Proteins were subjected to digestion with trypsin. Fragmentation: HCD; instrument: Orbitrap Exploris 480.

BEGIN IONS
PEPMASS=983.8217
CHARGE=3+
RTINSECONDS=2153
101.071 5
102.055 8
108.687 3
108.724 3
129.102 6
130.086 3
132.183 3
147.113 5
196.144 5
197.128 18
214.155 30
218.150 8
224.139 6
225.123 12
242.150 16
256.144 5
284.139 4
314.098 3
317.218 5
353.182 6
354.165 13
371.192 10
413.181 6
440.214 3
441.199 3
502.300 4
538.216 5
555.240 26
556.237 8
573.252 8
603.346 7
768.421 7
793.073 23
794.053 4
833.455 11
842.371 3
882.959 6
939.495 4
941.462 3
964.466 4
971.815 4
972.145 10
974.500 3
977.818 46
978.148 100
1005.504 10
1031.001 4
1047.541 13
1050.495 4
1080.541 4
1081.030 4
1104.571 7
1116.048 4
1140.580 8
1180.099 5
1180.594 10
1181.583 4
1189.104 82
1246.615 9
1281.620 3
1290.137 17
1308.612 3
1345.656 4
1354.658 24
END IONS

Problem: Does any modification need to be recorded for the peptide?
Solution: No, none.

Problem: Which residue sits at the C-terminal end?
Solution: It is lysine (K).

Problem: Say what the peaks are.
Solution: p-17(3+) 978.148 | y21(2+) 1189.104 | p-18(3+) 977.818 | a2 214.155 | b5-18 555.240 | y24(2+) 1354.658 | y23(2+) 1290.137 | b2 242.150 | y19(2+) 1047.541 | b3-17 354.165 | b2-17 225.123 | y8 833.455 | y10 1005.504 | y21-17(2+) 1180.594 | b3 371.192 | y22(2+) 1246.615 | y2 218.150 | y20(2+) 1140.580 | b5 573.252 | Imm-E 102.055 | y6 603.346 | y14(2+) 768.421 | y11 1104.571 | internal PWE 413.181 | b3-18 353.182 | y16(2+) 882.959 | b2-18 224.139 | y1-18 129.102 | internal PW-28 256.144 | y1 147.113 | y3 317.218 | a1 101.071 | y21-18(2+) 1180.099 | y24-18(2+) 1345.656 | y5 502.300 | internal PW 284.139 | y17(2+) 939.495 | b18-17(2+) 1050.495 | b16-17(2+) 964.466 | b4-17 441.199 | b4-18 440.214 | b23-17(2+) 1308.612 | y18-17(2+) 974.500 | y23-17(2+) 1281.620 | y1-17 130.086

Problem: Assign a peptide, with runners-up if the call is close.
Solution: {"QLESDPWESINDRFKVGDMVTGQVAK": "high"}